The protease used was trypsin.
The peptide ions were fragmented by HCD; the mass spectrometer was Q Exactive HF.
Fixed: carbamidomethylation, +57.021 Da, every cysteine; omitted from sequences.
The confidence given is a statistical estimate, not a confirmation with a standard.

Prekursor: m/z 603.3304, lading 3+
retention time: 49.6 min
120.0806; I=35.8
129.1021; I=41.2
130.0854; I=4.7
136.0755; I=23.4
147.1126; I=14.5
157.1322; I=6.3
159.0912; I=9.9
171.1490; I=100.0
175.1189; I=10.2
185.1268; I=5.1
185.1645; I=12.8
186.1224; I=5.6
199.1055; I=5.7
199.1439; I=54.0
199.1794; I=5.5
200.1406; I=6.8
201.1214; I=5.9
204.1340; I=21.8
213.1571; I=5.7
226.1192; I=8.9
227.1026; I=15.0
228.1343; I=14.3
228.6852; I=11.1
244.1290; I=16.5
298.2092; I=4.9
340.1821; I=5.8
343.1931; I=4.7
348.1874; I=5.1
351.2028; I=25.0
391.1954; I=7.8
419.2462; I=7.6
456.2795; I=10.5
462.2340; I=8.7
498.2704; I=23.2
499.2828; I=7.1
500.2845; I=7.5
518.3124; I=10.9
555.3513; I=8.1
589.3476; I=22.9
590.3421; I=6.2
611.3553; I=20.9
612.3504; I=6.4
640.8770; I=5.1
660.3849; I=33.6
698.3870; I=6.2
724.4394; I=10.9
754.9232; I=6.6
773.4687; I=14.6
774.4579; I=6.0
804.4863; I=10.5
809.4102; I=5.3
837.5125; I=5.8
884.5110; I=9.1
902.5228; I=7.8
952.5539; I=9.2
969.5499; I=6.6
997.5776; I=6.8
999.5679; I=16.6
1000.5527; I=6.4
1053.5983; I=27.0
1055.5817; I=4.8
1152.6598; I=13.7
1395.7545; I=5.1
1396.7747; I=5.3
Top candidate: INYLAYAPEIAAVMLR [very high, 99%]
Mods: none
Molecular formula: C84H134N20O22S
Theoretical neutral mass: 1806.9702 Da
Neutral mass: 1806.969 Da
Order taken from the database: I1-N2, L4-A7, M14-L15
Fragment ions: y_1+ = 175.1189, y_3+ = 419.2462, y_4+ = 518.3124, y_5+ = 589.3476, y_6+ = 660.3849, y_7+ = 773.4687, y_8+ = 902.5228, y_9+ = 999.5679, y_9++ = 500.2845, b_2+ = 228.1343, b_3+ = 391.1954, b_7+ = 809.4102, y_8-H2O+ = 884.5110, a_2+ = 200.1406, internal NYLA = 462.2340, Y immonium = 136.0755